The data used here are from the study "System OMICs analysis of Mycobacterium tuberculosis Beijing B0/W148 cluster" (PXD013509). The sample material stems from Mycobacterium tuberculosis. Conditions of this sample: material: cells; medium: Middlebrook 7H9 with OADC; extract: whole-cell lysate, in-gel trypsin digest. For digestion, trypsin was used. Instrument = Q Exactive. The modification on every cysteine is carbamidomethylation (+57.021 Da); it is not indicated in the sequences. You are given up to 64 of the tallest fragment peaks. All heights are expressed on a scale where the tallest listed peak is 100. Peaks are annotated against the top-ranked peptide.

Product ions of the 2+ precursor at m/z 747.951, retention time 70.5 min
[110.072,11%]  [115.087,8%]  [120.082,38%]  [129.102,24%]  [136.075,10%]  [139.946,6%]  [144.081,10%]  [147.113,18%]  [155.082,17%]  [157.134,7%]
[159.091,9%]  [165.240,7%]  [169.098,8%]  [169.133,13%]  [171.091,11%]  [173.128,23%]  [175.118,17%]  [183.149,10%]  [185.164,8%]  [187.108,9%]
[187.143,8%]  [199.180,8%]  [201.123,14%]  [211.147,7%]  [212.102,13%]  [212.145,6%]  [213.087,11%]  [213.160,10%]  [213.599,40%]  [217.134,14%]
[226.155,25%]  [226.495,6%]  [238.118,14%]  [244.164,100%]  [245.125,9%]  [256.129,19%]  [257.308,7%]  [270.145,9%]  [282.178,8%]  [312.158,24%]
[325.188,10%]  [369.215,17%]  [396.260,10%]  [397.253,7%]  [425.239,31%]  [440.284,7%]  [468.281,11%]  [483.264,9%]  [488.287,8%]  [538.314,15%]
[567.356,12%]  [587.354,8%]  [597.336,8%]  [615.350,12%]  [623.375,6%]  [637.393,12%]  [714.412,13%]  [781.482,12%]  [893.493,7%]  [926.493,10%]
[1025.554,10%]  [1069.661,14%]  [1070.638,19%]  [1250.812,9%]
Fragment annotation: y1 147.113; y2 244.164; y7 781.482; b2 245.125; b6 615.350; b7 714.412; b9 926.493; b10 1025.554; y1-H2O 129.102; y2-H2O 226.155; b6-H2O 597.336; a2 217.134; a6 587.354; internal-PGT-H2O 238.118; internal-PGT 256.129; internal-PDVL 425.239; internal-PGTLV 468.281; imm. F 120.082
Best match: FPGTLVVPDVLIPK
How sure: confident, 99%
Modifications: none | Calculated monoisotopic mass: 1493.8858 Da | Matched intensity: 42% | Bonds covered: 7 of 13 | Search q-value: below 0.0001 | Source protein: Tryptophan--tRNA ligase (trpS, P9WFT3) | Neutral mass: 1493.887 Da